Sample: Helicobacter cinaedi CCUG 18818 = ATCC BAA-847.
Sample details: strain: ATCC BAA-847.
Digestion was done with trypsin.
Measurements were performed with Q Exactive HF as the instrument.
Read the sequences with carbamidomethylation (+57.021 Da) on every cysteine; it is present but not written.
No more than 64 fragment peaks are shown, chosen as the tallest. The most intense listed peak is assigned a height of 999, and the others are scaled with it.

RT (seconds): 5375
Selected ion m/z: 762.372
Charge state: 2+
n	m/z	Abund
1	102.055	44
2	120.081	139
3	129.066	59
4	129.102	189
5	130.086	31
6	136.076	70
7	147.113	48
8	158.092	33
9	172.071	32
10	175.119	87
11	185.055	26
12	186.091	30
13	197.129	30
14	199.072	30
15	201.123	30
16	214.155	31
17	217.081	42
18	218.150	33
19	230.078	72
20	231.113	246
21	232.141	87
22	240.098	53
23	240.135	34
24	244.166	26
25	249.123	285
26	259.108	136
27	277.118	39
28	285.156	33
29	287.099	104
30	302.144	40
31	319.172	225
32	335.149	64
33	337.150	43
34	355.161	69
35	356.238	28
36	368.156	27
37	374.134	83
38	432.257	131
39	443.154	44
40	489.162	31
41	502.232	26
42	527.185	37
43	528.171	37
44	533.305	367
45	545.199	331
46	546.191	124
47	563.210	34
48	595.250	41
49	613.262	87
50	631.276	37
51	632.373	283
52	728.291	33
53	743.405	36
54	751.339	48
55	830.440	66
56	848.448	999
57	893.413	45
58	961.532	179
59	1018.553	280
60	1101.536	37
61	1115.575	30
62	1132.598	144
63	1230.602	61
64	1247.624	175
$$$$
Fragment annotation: 175.119 = y1+, 232.141 = y2+, 319.172 = y3+, 432.257 = y4+, 533.305 = y5+, 632.373 = y6+, 848.448 = y8+, 961.532 = y9+, 1018.553 = y10+, 1132.598 = y11+, 1247.624 = y12+, 277.118 = b2+, 563.210 = b5+, 158.092 = y1-NH3+, 302.144 = y3-NH3+, 743.405 = y7-H2O+, 830.440 = y8-H2O+, 1115.575 = y11-NH3+, 1230.602 = y12-NH3+, 259.108 = b2-H2O+, 374.134 = b3-H2O+, 489.162 = b4-NH3+, 545.199 = b5-H2O+, 102.055 = a1+, 249.123 = a2+, 172.071 = internal NG, 199.072 = internal SE-H2O, 201.123 = internal LS, 217.081 = internal SE, 230.078 = internal DN, 285.156 = internal NGL, 287.099 = internal DNG, 120.081 = Imm-F
Suggested sequence: EFDNGLSEVTLSGR
Chance of being right: 0.99
Other possibilities: nothing close
Modifications: none; Molecular formula: C64H102N18O25; Order not fixed by the main ion series: E1-F2, S7-E8